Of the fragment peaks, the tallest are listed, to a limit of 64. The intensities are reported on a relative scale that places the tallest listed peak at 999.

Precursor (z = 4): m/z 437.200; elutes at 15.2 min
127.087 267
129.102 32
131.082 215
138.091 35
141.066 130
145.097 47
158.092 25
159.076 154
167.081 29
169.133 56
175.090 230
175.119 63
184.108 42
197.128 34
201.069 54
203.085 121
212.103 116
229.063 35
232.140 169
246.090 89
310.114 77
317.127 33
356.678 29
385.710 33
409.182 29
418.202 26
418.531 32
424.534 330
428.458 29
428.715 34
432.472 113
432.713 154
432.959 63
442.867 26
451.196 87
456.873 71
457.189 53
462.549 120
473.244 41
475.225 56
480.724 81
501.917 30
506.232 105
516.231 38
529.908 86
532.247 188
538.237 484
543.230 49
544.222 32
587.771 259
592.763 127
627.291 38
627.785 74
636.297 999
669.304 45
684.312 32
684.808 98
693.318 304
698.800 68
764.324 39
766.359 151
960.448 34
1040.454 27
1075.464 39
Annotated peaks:
175.119	y1
232.140	y2
418.202	y4
475.225	y5
532.247	y6
669.304	y7
766.359	y8
480.724	y9^2
1075.464	y10
538.237	y10^2
587.771	y11^2
636.297	y12^2
424.534	y12^3
462.549	y13^3
506.232	y14^3
529.908	y15^3
159.076	b2
158.092	y1-NH3
627.291	y12-H2O^2
627.785	y12-NH3^2
684.808	y13-NH3^2
141.066	b2-H2O
212.103	b3-H2O
457.189	b5-H2O
131.082	a2
169.133	int PV-CO
175.090	int AM-CO
197.128	int PV
203.085	int AM
246.090	int MN
310.114	int DH(cam)
317.127	int AMN
409.182	int VDH(cam)
544.222	int DH(cam)PH
Ranking:
* GTAMNPVDH(cam)PHGGGEGR [fairly high]
Modifications: carbamidomethylation on H9
Elemental formula: C70H108N26O25S
Matched intensity: 71%
Cleavages seen: 14 of 16
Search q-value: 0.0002
Measured neutral mass: 1744.771 Da

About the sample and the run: The sample: method: data-dependent acquisition. Enzyme: trypsin. The fragments were produced by HCD.